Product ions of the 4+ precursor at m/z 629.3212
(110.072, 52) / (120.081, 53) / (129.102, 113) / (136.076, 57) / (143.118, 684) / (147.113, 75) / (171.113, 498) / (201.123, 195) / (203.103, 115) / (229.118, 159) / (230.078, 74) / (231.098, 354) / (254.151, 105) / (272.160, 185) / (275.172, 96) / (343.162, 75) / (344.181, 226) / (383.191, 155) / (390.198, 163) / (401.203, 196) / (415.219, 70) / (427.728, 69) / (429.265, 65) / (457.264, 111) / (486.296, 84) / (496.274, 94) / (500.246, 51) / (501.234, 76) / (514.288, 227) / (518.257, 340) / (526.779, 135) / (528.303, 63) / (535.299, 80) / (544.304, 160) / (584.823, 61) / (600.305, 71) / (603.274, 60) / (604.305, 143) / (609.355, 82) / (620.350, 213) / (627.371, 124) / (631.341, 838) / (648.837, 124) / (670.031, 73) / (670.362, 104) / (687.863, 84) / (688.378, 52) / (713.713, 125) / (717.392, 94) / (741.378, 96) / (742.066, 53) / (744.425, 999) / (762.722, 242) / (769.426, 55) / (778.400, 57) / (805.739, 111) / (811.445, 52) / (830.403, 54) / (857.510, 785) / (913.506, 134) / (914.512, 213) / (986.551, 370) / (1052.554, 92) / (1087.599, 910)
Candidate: VEMM(+15.99)FSHVLKPFPTHITQAER - about even; or VEM(+15.99)MFSHVLKPFPTHITQAER - about even
What each peak is (top candidate):
- 518.26: y9-NH3++
- 762.72: y19+++
- 201.12: a2
- 229.12: b2
- 604.31: y5
- 526.78: y9++
- 648.84: y11++
- 805.74: y20+++
- 670.36: y17+++ 13C
- 717.39: y6
- 1052.55: y9
- 670.03: y17+++
- 600.31: y10++
- 427.73: y7++
- 769.43: y13++
- 120.08: imm F
- 110.07: imm H

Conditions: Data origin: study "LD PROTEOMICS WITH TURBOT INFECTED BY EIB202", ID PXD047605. Sample: Scophthalmus maximus. Sample details: material: liver lipid droplets; time: 48 hours post-injection; treatment: PBS injection (control). The peptides come from proteins digested with trypsin. The fragmentation method was HCD, and the measurements were made on Q Exactive HF.